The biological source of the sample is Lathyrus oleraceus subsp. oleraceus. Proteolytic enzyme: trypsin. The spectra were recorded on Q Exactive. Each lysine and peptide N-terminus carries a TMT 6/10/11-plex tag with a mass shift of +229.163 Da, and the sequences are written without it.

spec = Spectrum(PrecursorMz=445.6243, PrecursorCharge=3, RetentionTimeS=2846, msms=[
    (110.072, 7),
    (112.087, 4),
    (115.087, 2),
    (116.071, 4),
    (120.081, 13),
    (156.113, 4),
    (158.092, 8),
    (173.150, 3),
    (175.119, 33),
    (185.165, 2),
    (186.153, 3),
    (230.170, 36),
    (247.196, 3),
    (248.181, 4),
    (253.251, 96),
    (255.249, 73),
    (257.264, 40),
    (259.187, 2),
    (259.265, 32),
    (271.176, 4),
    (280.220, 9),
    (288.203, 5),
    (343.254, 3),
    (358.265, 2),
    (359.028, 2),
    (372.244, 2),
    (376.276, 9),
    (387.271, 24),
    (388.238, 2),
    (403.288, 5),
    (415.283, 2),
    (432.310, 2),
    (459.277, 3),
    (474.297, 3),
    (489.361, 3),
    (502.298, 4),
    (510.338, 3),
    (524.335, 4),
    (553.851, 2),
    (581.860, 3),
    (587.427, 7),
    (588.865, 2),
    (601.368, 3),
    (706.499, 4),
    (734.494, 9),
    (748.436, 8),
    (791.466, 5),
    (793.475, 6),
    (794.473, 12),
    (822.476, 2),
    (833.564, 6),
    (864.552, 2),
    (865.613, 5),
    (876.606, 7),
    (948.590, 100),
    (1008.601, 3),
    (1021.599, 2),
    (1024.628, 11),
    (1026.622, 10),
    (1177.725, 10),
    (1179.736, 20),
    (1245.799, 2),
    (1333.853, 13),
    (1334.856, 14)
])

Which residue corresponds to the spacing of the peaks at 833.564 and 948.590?
Taking the difference yields 115.026, in agreement with aspartate (D), residue mass 115.027.

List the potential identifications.
KFVDVLR
P(correct): 99%

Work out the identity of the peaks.
Imm-R-NH3 = 112.09, Imm-F = 120.08, y1-NH3+ = 158.09, y1+ = 175.12, cleaved tag = 230.17, y2-NH3+ = 271.18, y2+ = 288.20, y3+ = 387.27, y4+ = 502.30, b5++ = 524.34, b1+ = 587.43, y5+ = 601.37, a2+ = 706.50, b2+ = 734.49, y6+ = 748.44, b3+ = 833.56, b4+ = 948.59, prec+ = 1334.86